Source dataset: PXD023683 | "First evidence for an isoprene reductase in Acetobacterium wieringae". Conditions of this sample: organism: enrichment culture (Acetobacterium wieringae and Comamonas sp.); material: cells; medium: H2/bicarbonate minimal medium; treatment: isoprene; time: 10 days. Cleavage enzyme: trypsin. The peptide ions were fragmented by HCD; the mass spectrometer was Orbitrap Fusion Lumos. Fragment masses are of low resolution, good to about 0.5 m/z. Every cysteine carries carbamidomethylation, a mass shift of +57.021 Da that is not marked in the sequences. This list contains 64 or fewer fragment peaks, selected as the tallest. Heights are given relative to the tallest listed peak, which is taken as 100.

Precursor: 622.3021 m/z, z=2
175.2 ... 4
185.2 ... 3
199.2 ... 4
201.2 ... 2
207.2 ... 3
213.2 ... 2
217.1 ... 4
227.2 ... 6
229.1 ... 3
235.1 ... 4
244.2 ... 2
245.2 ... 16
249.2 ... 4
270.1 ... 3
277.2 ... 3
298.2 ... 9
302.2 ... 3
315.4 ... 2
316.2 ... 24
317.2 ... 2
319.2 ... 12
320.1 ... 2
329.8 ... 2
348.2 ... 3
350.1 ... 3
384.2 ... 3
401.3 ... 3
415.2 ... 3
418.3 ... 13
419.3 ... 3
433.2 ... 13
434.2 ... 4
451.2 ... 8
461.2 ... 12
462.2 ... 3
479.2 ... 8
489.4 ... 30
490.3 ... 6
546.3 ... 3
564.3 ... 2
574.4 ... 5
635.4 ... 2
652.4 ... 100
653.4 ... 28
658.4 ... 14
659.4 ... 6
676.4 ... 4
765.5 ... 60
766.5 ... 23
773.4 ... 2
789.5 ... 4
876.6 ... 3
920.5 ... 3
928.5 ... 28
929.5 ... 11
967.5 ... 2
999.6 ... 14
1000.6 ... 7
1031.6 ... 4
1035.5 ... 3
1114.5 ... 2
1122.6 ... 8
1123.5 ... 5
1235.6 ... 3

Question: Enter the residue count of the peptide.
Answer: 11 residues.

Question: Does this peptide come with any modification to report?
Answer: Nope.

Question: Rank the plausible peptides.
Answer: EDAYIYAVGSR
Estimated probability: 99%

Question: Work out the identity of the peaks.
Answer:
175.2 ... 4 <y1>
185.2 ... 3 <unassigned>
199.2 ... 4 <unassigned>
201.2 ... 2 <unassigned>
207.2 ... 3 <unassigned>
213.2 ... 2 <unassigned>
217.1 ... 4 <a2>
227.2 ... 6 <b2-H2O>
229.1 ... 3 <unassigned>
235.1 ... 4 <unassigned>
244.2 ... 2 <y2-H2O>
245.2 ... 16 <b2>
249.2 ... 4 <unassigned>
270.1 ... 3 <unassigned>
277.2 ... 3 <unassigned>
298.2 ... 9 <b3-H2O>
302.2 ... 3 <y3-NH3>
315.4 ... 2 <unassigned>
316.2 ... 24 <b3>
317.2 ... 2 <unassigned>
319.2 ... 12 <y3>
320.1 ... 2 <unassigned>
329.8 ... 2 <unassigned>
348.2 ... 3 <unassigned>
350.1 ... 3 <unassigned>
384.2 ... 3 <unassigned>
401.3 ... 3 <y4-NH3>
415.2 ... 3 <unassigned>
418.3 ... 13 <y4>
419.3 ... 3 <y4 iso1>
433.2 ... 13 <unassigned>
434.2 ... 4 <unassigned>
451.2 ... 8 <a4>
461.2 ... 12 <b4-H2O>
462.2 ... 3 <b4-H2O iso1>
479.2 ... 8 <b4>
489.4 ... 30 <y5>
490.3 ... 6 <y5 iso1>
546.3 ... 3 <unassigned>
564.3 ... 2 <a5>
574.4 ... 5 <b5-H2O>
635.4 ... 2 <y6-NH3>
652.4 ... 100 <y6>
653.4 ... 28 <y6 iso1>
658.4 ... 14 <unassigned>
659.4 ... 6 <unassigned>
676.4 ... 4 <unassigned>
765.5 ... 60 <y7>
766.5 ... 23 <y7 iso1>
773.4 ... 2 <unassigned>
789.5 ... 4 <unassigned>
876.6 ... 3 <unassigned>
920.5 ... 3 <unassigned>
928.5 ... 28 <y8>
929.5 ... 11 <y8 iso1>
967.5 ... 2 <unassigned>
999.6 ... 14 <y9>
1000.6 ... 7 <y9 iso1>
1031.6 ... 4 <unassigned>
1035.5 ... 3 <unassigned>
1114.5 ... 2 <y10>
1122.6 ... 8 <unassigned>
1123.5 ... 5 <unassigned>
1235.6 ... 3 <unassigned>

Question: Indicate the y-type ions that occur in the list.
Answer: y1, y3, y4, y5, y6, y7, y8, y9 and y10.

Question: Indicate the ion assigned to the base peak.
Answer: What appears at m/z 652.4 is y6, namely the last 6 residues (YAVGSR), charge 1+.

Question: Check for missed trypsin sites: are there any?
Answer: Missed cleavages: none.